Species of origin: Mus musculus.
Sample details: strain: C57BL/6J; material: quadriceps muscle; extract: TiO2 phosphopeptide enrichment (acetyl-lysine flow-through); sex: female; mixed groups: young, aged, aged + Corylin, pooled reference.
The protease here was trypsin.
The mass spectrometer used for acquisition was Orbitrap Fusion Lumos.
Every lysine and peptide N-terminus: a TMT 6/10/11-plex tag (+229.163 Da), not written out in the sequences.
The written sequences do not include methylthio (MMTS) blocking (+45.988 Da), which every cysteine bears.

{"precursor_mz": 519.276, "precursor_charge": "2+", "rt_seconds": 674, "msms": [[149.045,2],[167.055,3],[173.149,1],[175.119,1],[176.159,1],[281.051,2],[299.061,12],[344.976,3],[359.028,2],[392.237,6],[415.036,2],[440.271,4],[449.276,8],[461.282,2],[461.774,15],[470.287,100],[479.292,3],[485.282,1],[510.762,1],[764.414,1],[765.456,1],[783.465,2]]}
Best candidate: S[Phospho]RGPVGR [90%]
Chemical formula: C37[13C]4H74N14[15N]O14P
Explained intensity: 60%
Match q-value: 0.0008
From protein: Striated muscle-specific serine/threonine-protein kinase (Speg, Q62407)
Location: 578-584
Observed mass: 1036.537 Da
Annotation: 175.119 is y1, 470.287 is prec-H3PO4++, 485.282 is y5, 510.762 is prec-NH3++, 765.456 is b6-H3PO4